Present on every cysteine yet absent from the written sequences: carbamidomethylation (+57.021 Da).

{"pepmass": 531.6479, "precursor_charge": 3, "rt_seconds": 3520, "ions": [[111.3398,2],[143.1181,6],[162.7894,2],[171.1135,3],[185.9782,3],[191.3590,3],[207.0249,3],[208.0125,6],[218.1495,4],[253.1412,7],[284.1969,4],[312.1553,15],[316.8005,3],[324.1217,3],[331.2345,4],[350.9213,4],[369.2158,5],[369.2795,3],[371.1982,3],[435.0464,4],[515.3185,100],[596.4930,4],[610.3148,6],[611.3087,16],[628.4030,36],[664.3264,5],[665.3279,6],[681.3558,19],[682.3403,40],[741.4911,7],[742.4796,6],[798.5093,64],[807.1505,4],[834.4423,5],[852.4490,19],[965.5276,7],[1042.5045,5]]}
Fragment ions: y5 (515.3185), y8 (798.5093), b7 (682.3403), y6 (628.4030), b9 (852.4490), b6 (611.3087), b3 (312.1553), b10 (965.5276), y7 (741.4911), internal-LG-CO (143.1181), b9-H2O (834.4423), b7-H2O (664.3264), internal-PSLA (369.2158), y2 (218.1495), internal-LGL (284.1969), y3 (331.2345), internal-LG (171.1135)
Best hit: PVDLGQ[+0.9840]ALGLLPSLAK, 99%
Mods: deamidation on Q6; Elemental formula: C73H125N17O22; From protein: Zinc finger protein 18 (ZNF18, P17022); Species: Homo sapiens; Neutral mass: 1591.922 Da; Residues the ladder does not order: P1-D3, L4-Q6, P12-S13, A15-K16

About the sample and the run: Source organism: Homo sapiens. Peptides were produced with trypsin as the protease. For these spectra the fragmentation method was HCD.